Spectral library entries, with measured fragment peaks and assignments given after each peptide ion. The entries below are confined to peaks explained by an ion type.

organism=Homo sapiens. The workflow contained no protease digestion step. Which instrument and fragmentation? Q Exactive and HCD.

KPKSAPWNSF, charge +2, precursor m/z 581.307
[159.091,17%] = immonium W
[166.086,55%] = y(1)
[202.082,32%] = internal NS
[226.155,42%] = b(2)
[235.107,14%] = y(2)-H2O
[253.118,100%] = y(2)
[284.139,29%] = internal PW
[349.151,16%] = y(3)-H2O
[350.135,14%] = y(3)-NH3
[398.181,13%] = internal PWN
[398.229,19%] = b(7)^2
[446.737,43%] = b(8)-NH3^2
[455.250,50%] = b(8)^2
[489.761,17%] = b(9)-H2O^2
[490.253,35%] = b(9)-NH3^2
[498.766,56%] = b(9)^2
[512.318,47%] = b(5)
[572.302,40%] = parent-H2O^2
[572.793,62%] = parent-NH3^2
[633.267,20%] = y(5)-NH3
[650.292,28%] = y(5)
[795.451,69%] = b(7)
[892.468,16%] = b(8)-NH3
[909.493,79%] = b(8)
[996.525,18%] = b(9)
[1016.486,26%] = y(9)-NH3
[1033.508,37%] = y(9)
Probability correct: 99%

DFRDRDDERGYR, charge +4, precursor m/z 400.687
[175.119,9%] = y(1)
[235.108,7%] = a(2)
[276.156,9%] = y(4)^2
[331.672,10%] = y(5)-H2O^2
[340.677,100%] = y(5)^2
[345.669,6%] = b(5)^2
[356.172,6%] = y(8)^3
[371.930,55%] = y(11)^4
[372.181,48%] = y(11)^4+i
[395.204,9%] = y(3)
[396.430,6%] = parent-NH3^4
[403.183,31%] = b(6)^2
[460.696,48%] = b(7)^2
Probability correct: 99%

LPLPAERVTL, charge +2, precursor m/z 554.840
[132.102,5%] = y(1)
[183.149,32%] = a(2)
[201.123,2%] = internal VT
[211.144,48%] = b(2)
[215.139,4%] = y(2)-H2O
[233.150,1%] = y(2)
[324.228,8%] = b(3)
[393.229,29%] = y(7)^2
[449.771,4%] = y(8)^2
[488.318,1%] = y(4)
[498.297,7%] = y(9)^2
[617.360,2%] = y(5)
[654.357,1%] = internal PAERVT
[688.398,6%] = y(6)
[785.449,100%] = y(7)
[898.534,22%] = y(8)
[995.587,8%] = y(9)
Probability correct: 99%

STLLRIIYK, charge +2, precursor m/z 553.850
[129.102,68%] = y(1)-H2O
[130.086,41%] = y(1)-NH3
[136.075,66%] = immonium Y
[147.112,77%] = y(1)
[161.092,27%] = a(2)
[189.087,27%] = b(2)
[284.160,15%] = b(3)-H2O
[292.165,12%] = y(2)-H2O
[310.176,73%] = y(2)
[342.723,9%] = b(6)^2
[459.810,19%] = y(7)^2
[510.334,15%] = y(8)^2
[544.846,9%] = parent-H2O^2
[571.355,26%] = b(5)
[656.445,10%] = a(6)
[684.440,41%] = b(6)
[692.443,13%] = y(5)
[769.528,28%] = a(7)
[797.523,100%] = b(7)
[805.529,30%] = y(6)
[901.588,7%] = y(7)-NH3
[918.613,38%] = y(7)
[932.591,23%] = a(8)
[960.586,55%] = b(8)
Probability correct: 99%

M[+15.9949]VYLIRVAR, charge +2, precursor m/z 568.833
[136.075,4%] = immonium Y
[175.119,8%] = y(1)
[183.113,1%] = b(2)-CH4SO
[219.116,5%] = a(2)
[247.111,2%] = b(2)
[345.224,1%] = y(3)
[346.176,1%] = b(3)-CH4SO
[410.174,2%] = b(3)
[437.268,1%] = y(7)-NH3^2
[445.782,1%] = y(7)^2
[484.299,2%] = y(4)-NH3
[536.834,100%] = parent-CH4SO^2
[559.829,1%] = parent-H2O^2
[597.383,3%] = y(5)-NH3
[710.466,3%] = y(6)-NH3
[873.530,6%] = y(7)-NH3
[890.559,1%] = y(7)
[898.549,2%] = b(8)-CH4SO
[962.546,1%] = b(8)
[963.554,2%] = b(8)+i
Probability correct: 99%